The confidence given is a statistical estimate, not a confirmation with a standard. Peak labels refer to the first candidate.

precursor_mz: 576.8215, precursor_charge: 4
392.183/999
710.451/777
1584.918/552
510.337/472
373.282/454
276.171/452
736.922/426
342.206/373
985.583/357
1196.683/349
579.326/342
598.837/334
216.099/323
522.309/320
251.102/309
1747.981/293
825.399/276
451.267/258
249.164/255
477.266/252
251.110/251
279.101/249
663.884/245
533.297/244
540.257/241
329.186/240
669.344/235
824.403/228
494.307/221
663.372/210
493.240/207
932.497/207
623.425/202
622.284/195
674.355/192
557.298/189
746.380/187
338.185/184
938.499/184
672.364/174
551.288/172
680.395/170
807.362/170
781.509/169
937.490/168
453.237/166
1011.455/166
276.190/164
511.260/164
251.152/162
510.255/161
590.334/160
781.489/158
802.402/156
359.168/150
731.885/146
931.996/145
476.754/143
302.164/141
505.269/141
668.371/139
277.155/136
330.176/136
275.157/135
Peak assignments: {"y3 +ILK": 373.282, "y4 +H": 510.337, "y5 +L": 623.425, "y6 +S": 710.451, "y7 +A": 781.489, "y9 +FG": 985.583, "y11 +PN": 1196.683, "y11^2": 598.837, "y14 +LFK": 1584.918, "y15 +Y": 1747.981, "y16^2 +D": 931.996, "b2 +SQ": 216.099, "b3 +I": 329.186, "b5 +LD": 557.298, "y11-NH3^2": 590.334, "b5-NH3": 540.257, "int. PNF": 359.168, "int. LDY": 392.183, "int. SLHI": 451.267, "y16^2 iso1": 932.497}
Candidate: SQILDYLFKPNFGASLHILK
Match confidence: 99%
Other contenders: nothing close
Mods: none | Molecular formula: C110H170N26O28 | Monoisotopic mass: 2303.2678 Da | Explained intensity: 42% | Observed mass: 2303.257 Da

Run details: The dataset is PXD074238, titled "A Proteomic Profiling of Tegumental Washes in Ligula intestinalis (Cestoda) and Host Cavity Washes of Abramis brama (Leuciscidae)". Recorded for this sample: extract: PBS wash with protease inhibitors. The digestion used trypsin. Mass spectrometer: timsTOF Pro.